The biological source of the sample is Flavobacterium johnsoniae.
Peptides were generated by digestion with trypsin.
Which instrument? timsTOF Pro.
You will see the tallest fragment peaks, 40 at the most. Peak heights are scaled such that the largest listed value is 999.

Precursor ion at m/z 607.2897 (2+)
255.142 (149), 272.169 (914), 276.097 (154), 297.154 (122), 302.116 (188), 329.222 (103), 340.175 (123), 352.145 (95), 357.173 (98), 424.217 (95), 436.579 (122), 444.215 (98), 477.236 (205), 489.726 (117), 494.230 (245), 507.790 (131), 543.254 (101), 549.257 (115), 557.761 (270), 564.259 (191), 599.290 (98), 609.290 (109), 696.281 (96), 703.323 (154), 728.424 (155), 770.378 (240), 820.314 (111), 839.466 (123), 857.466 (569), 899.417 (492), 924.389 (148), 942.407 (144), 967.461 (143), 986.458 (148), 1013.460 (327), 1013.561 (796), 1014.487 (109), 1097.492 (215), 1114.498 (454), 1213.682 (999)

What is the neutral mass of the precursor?
1212.565 Da = 2 × (m/z − 1.00728).

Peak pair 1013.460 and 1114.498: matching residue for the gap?
The gap comes to 101.038. The residue that fits is threonine (T), residue mass 101.048.

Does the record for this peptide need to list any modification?
No reportable modification.

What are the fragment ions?
494.230 -> y4, 770.378 -> y6 +YL, 899.417 -> y7 +E, 1013.460 -> y8 +N, 1114.498 -> y9 +T, 557.761 -> y9++, 444.215 -> b4, 1097.492 -> y9-NH3, 297.154 -> b3-H2O, 703.323 -> b6-NH3

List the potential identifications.
VTNEYLMSEK
Est. probability: 99%

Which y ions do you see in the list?
y4, y6, y7, y8 and y9.

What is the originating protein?
Uncharacterized protein (SAMN05444388_10270, A0A1M5IF02), residues 37 to 46.